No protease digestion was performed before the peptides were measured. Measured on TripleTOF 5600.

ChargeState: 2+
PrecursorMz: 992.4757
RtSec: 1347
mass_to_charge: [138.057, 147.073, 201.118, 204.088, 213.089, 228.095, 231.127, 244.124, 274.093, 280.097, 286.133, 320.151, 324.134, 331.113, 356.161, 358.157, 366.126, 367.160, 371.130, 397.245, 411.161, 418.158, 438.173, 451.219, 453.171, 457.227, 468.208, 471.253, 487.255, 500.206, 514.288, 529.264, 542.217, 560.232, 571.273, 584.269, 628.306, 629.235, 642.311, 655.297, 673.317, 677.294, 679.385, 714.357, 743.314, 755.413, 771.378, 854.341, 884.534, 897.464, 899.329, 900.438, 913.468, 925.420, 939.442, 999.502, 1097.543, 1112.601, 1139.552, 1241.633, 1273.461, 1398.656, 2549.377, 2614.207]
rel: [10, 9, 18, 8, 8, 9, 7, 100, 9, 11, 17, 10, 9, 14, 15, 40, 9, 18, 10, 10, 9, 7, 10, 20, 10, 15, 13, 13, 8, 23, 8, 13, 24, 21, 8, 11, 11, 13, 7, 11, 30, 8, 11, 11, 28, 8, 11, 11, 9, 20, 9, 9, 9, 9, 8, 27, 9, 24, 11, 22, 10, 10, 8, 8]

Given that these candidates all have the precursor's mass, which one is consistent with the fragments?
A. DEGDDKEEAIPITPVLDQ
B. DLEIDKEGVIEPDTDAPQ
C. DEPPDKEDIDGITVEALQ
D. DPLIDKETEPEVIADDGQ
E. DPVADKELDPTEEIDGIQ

B, DLEIDKEGVIEPDTDAPQ. b and y ions matched: 1 for A, 11 for B, 1 for C, 2 for D and 2 for E.

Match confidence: secure, 99%
Assignments: 244.124 [y2] | 358.157 [b3] | 743.314 [y7] | 999.502 [b9] | 1112.601 [b10] | 1241.633 [b11] | 201.118 [a2] | 286.133 [internal EGV] | 629.235 [y6-NH3] | 471.253 [b4] | 854.341 [y8-H2O] | 714.357 [b6] | 1398.656 [y13] | 147.073 [y1] | 900.438 [b8]